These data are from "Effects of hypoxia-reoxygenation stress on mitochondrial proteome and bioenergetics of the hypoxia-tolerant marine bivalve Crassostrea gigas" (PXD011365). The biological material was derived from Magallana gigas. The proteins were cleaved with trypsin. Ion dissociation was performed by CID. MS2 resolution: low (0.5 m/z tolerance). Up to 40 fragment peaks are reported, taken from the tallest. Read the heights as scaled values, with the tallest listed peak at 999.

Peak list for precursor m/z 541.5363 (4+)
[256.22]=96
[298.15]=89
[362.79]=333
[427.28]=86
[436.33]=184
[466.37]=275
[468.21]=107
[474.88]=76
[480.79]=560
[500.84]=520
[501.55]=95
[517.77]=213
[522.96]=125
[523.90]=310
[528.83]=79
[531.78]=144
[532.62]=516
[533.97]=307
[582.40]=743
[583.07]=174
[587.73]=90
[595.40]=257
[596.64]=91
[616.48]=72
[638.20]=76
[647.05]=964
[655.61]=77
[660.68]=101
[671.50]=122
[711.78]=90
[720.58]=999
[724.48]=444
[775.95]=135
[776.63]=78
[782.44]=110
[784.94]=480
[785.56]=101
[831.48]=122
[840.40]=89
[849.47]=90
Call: RVPLEEFEYRIDNVNAAK (99%)
Formula: C96H151N27O30 | Calculated mass: 2162.1120 Da | Error: +1.9 ppm | Share of listed intensity explained: 70% | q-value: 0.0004 | Observed mass: 2162.116 Da | Order not shown by the fragments: R1-V2, P3-L4, E8-R10, I11-D12, V14-K18
Assignments: b2 256.22, b5^2+ 298.15, b6^2+ 362.79, b7^2+ 436.33, b4 466.37, y12^3+ 480.79, y9^2+ or b8^2+ 500.84, y13^3+ 523.90, y10^2+ or b9^2+ 582.40, b5 595.40, y6 616.48, y11^2+ 647.05, b10^2+ 660.68, y12^2+ 720.58, b6 724.48, y13-H2O^2+ 775.95, y13^2+ 784.94, b13^2+ 831.48, y14^2+ 849.47